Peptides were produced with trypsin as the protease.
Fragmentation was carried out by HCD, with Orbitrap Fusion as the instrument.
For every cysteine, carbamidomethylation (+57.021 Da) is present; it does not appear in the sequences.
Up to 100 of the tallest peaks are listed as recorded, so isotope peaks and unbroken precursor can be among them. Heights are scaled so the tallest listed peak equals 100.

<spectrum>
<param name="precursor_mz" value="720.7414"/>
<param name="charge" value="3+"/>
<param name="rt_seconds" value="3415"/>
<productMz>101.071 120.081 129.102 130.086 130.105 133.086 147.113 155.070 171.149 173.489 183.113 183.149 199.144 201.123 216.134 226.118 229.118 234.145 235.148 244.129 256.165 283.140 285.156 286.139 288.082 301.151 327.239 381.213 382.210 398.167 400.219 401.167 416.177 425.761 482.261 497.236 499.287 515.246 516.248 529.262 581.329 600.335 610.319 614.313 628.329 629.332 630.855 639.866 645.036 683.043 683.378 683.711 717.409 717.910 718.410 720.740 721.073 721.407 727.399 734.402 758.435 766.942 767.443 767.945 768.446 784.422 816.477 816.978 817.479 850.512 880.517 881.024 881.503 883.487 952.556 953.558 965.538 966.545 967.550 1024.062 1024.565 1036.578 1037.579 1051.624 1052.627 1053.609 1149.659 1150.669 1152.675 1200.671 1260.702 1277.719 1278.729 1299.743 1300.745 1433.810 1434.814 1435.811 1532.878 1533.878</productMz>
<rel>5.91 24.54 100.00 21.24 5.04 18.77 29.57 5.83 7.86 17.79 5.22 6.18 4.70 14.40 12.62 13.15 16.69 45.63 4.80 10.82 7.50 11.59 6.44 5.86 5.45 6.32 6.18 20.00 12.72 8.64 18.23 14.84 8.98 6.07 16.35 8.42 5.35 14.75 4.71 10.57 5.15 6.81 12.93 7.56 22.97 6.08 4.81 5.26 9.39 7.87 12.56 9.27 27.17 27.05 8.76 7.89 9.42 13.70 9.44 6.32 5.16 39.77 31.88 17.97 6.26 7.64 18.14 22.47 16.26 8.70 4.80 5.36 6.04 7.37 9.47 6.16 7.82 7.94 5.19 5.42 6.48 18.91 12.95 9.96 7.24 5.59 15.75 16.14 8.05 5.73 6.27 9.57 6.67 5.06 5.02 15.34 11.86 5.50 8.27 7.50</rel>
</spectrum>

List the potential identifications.
IDGDKVVGVQLADRIVTFSK (confident)

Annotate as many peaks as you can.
{"101.071": "imm(Q)", "120.081": "imm(F)", "129.102": "y1-H2O", "130.086": "y1-NH3", "130.105": "y1-H2O iso1", "147.113": "y1", "171.149": "internal VV-CO", "199.144": "internal VV", "201.123": "a2", "216.134": "y2-H2O", "229.118": "b2", "234.145": "y2", "235.148": "y2 iso1", "244.129": "internal DK", "256.165": "internal VVG", "285.156": "internal GVQ", "286.139": "b3", "288.082": "internal DGD", "301.151": "internal GDK", "327.239": "internal KVV", "381.213": "y3", "400.219": "internal GDKV", "401.167": "b4", "416.177": "internal DGDK", "425.761": "y7++", "482.261": "y4", "529.262": "b5", "581.329": "y5", "600.335": "a6", "610.319": "b6-H2O", "628.329": "b6", "629.332": "b6 iso1", "630.855": "y11-NH3++", "683.043": "y19+++", "683.378": "y19+++ iso1", "683.711": "y19+++ iso2", "717.409": "y13++", "717.910": "y13++ iso1", "718.410": "y13++ iso2", "720.740": "precursor+++", "721.073": "precursor+++ iso1", "721.407": "precursor+++ iso2", "727.399": "b7", "758.435": "y14-NH3++", "766.942": "y14++", "767.443": "y14++ iso1", "767.945": "y14++ iso2", "768.446": "y14++ iso3", "784.422": "b8", "816.477": "y15++", "816.978": "y15++ iso1", "817.479": "y15++ iso2", "850.512": "y7", "880.517": "y16++", "881.024": "y16++ iso1", "881.503": "b17-H2O++", "883.487": "b9", "965.538": "y8", "966.545": "y18++", "1024.062": "y19++", "1024.565": "y19++ iso1", "1036.578": "y9", "1037.579": "y9 iso1", "1149.659": "y10", "1150.669": "y10 iso1", "1260.702": "y11-NH3", "1277.719": "y11", "1278.729": "y11 iso1", "1433.810": "y13", "1434.814": "y13 iso1", "1435.811": "y13 iso2", "1532.878": "y14", "1533.878": "y14 iso1"}